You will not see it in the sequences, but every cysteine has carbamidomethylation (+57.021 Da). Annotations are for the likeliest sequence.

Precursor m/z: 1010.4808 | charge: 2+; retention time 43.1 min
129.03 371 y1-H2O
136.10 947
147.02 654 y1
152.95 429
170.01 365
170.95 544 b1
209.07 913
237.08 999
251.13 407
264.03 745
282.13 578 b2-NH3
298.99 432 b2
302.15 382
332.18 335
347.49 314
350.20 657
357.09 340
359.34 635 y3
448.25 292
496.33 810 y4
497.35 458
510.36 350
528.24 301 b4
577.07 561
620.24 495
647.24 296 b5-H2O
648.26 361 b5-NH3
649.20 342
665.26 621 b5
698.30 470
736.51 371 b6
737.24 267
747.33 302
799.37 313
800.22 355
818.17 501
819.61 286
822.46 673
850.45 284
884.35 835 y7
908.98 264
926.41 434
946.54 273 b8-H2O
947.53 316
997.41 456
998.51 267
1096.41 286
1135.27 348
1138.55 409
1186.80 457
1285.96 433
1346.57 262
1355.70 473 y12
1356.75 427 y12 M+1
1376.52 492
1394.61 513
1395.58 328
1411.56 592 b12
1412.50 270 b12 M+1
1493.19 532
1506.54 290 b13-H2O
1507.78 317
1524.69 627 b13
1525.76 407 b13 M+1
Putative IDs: {"(ac)-QQTQHAVEGDCDIHVLK": 0.90}
PTMs: acetylation on the N-terminus
Monoisotopic mass: 2018.9480 Da
Matched intensity: 35%
Backbone bonds with an ion: 10 of 16
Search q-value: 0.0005

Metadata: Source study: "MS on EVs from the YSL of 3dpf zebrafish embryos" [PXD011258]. The sample material stems from Danio rerio. The study characterises extracellular vesicles (exosomes) in zebrafish using CD63-pHluorin as a marker. EVs from cultured zebrafish fibroblasts were profiled first. Then EVs from dissociated 3 dpf embryos expressing CD63-pHluorin in the yolk syncytial layer were enriched by GFP-trap and compared with a background pull-down from non-expressing control embryos. For digestion, trypsin was used. Measured on LTQ Orbitrap (HCD). The fragment scans are low resolution (about ±0.5 m/z).